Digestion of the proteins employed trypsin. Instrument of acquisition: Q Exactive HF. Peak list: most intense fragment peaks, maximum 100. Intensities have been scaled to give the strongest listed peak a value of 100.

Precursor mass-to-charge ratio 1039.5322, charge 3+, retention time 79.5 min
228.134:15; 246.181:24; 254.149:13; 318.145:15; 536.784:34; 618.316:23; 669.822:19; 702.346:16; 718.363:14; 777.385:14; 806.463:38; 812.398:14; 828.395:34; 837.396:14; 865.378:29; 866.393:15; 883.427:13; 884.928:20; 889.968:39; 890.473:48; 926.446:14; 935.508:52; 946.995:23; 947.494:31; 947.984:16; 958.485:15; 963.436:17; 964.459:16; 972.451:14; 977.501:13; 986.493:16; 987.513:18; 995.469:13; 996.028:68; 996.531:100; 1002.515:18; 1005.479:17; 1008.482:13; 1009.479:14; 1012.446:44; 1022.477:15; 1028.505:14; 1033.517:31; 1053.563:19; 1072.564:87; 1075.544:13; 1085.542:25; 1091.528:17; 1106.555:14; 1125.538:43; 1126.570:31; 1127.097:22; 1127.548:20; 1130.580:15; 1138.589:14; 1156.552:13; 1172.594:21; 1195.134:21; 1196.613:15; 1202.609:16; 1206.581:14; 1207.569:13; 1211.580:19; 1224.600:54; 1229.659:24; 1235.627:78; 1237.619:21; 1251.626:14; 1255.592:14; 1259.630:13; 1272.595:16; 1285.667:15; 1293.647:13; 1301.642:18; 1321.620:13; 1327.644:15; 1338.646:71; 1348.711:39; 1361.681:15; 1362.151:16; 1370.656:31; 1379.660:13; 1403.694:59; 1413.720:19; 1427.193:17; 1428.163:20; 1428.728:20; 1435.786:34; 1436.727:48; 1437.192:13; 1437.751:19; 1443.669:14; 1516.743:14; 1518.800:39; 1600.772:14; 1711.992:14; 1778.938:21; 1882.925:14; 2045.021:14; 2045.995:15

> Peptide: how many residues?
27 amino acid residues.

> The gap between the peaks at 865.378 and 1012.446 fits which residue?
The residue mass of phenylalanine (F) is 147.068, which matches the gap of 147.068.

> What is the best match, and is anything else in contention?
LNQDQEHFLVNPYGLLYHETTASSLVK 99%

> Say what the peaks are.
228.13 is b2, 246.18 is y2, 318.15 is int(PYG), 536.78 is y10++, 618.32 is y11++, 669.82 is b11++, 718.36 is b12++, 806.46 is y8, 828.40 is b14++, 865.38 is b7, 884.93 is b15++, 889.97 is y16++, 890.47 is y16++ isotope, 935.51 is y9, 947.00 is y17++, 947.49 is y17++ isotope, 987.51 is y18-H2O++, 996.53 is y18++, 1012.45 is b8, 1033.52 is prec-H2O+++, 1072.56 is y10, 1091.53 is b18++, 1125.54 is b9, 1195.13 is y21++, 1196.61 is a10, 1206.58 is b20++, 1207.57 is b10-NH3, 1224.60 is b10, 1235.63 is y11, 1321.62 is b11-NH3, 1327.64 is b23-NH3++, 1338.65 is b11, 1348.71 is y12, 1370.66 is b24-H2O++, 1379.66 is b24++, 1427.19 is b25-H2O++, 1436.73 is y25-NH3++, 1518.80 is y14, 1778.94 is y16, 2045.02 is b17

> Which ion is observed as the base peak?
Assignment for m/z 996.531: y18++, i.e. the last 18 residues (VNPYGLLYHETTASSLVK), charge 2+.